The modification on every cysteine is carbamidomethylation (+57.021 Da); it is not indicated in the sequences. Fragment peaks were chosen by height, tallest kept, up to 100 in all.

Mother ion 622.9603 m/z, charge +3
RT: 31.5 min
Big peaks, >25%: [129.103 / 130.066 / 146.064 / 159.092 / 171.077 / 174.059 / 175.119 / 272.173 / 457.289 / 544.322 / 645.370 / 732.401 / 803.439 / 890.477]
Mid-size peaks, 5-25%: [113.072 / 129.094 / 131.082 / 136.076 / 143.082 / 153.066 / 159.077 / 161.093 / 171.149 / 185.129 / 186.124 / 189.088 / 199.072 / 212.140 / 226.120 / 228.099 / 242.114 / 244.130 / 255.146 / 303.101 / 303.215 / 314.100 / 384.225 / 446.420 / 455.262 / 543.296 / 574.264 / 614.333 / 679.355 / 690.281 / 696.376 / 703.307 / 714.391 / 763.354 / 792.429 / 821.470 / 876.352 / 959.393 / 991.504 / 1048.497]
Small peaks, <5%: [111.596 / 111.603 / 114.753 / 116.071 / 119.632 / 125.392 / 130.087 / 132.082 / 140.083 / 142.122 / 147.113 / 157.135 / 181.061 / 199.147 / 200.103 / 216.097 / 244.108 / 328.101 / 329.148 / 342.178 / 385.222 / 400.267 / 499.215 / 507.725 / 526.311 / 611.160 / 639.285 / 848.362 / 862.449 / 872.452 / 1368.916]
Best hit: [+42.0106]-MESDKGWTSASTSGKPR (secure, 99%)
Modified residues: acetylation on the N-terminus
Share of listed intensity explained: 64%
Cleavages seen: 13 of 16
From protein: Parathyroid hormone/parathyroid hormone-related peptide receptor (PTH1R, Q03431)
Taxon: Homo sapiens
Stretches of unproven order: S3-G6
Annotation: y1 +R (175.119), y2 +P (272.173), y3 +K (400.267), y4 +G (457.289), y5 +S (544.322), y6 +T (645.370), y7 +S (732.401), y8 +A (803.439), y9 +S (890.477), b1 +[+42.0106]-M (174.059), b2 +E (303.101), b6 (690.281), b7 +W (876.352), y2-NH3 (255.146), y5-H2O (526.311), y7-H2O (714.391), b8-H2O (959.393), a1 (146.064), a7 (848.362), SA-CO internal (131.082), SA internal (159.077), TS-CO internal (161.093), TS-H2O internal (171.077), KG internal (186.124), TS internal (189.088), GW internal (244.108), DK internal (244.130), immonium W (159.092)

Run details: Source species: Homo sapiens. Tandem mass spectra were obtained by HCD.